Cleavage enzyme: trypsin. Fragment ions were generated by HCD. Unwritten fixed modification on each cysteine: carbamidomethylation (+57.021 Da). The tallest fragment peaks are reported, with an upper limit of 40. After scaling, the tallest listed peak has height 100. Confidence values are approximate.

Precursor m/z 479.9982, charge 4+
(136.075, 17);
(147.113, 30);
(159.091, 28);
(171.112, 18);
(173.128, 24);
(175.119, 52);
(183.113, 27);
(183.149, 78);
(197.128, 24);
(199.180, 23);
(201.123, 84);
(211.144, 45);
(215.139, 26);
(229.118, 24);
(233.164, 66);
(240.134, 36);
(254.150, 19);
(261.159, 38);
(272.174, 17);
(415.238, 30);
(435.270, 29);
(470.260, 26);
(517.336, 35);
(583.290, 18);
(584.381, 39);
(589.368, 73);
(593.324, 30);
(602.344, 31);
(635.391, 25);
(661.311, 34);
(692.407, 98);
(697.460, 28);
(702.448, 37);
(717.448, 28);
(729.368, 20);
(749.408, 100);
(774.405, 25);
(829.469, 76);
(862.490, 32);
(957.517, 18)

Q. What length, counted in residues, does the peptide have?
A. 16 residues long.

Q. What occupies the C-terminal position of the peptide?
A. Arginine (R).

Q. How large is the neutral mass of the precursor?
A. 1915.964 Da [(m/z − 1.00728) × 4].

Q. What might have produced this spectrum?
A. [+42.0106]-LKGEMMDLQHGSLFLR
How sure: 99%
Next best: none

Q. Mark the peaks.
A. 171.112: b3^2 | 175.119: y1 | 415.238: y7^2 | 435.270: y3 | 470.260: b4 | 583.290: b5-H2O | 593.324: y10^2 | 635.391: y5 | 692.407: y6 | 829.469: y7 | 957.517: y8

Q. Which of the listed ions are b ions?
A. b3 and b4.

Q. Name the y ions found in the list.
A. y1, y3, y5, y6, y7, y8 and y10.

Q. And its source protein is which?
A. L-lactate dehydrogenase A chain (LDHA, P00338), residues 58 to 73.

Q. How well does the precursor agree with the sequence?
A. The m/z should be 479.9985 in theory, so the error is -0.6 ppm.